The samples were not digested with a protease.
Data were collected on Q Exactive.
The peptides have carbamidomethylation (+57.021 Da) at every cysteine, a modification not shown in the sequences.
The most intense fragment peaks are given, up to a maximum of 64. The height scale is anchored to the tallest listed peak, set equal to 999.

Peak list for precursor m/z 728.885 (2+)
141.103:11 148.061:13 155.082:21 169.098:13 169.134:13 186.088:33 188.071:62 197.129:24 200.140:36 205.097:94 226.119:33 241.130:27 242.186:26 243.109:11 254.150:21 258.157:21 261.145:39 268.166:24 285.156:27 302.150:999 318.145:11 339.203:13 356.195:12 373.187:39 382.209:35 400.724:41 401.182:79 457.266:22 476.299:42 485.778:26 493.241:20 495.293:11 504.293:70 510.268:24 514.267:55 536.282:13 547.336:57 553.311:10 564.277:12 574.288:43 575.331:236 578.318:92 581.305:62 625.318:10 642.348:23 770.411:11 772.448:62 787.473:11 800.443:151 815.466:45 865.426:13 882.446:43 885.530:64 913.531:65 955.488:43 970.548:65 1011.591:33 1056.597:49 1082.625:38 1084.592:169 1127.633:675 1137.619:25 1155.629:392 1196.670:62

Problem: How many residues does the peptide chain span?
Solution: The peptide has 14 residues.

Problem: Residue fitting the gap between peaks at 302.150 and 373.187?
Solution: Gap 71.037: alanine (A), residue mass 71.037.

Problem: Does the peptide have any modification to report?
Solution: Negative.

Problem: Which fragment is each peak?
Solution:
mz,ion
141.103,int. AP-CO
155.082,int. PG
169.098,int. AP
186.088,int. NA
205.097,y1
226.119,int. APG
241.130,b2-NH3
243.109,int. GNA
258.157,b2
268.166,int. VAP
285.156,int. LGN
302.150,y2
339.203,int. PGAL
356.195,int. ALGN
373.187,y3
400.724,b8²⁺
457.266,b9²⁺
476.299,a4
485.778,b10²⁺
504.293,b4
510.268,int. PGALGN
547.336,a5
575.331,b5
578.318,b12²⁺
772.448,a8
800.443,b8
865.426,y9-NH3
882.446,y9
885.530,a9
913.531,b9
970.548,b10
1056.597,a11
1084.592,b11
1127.633,a12
1137.619,b12-H2O
1155.629,b12

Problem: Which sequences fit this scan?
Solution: TRFVAPGALGNAPW
Conf.: 90%
Also possible: -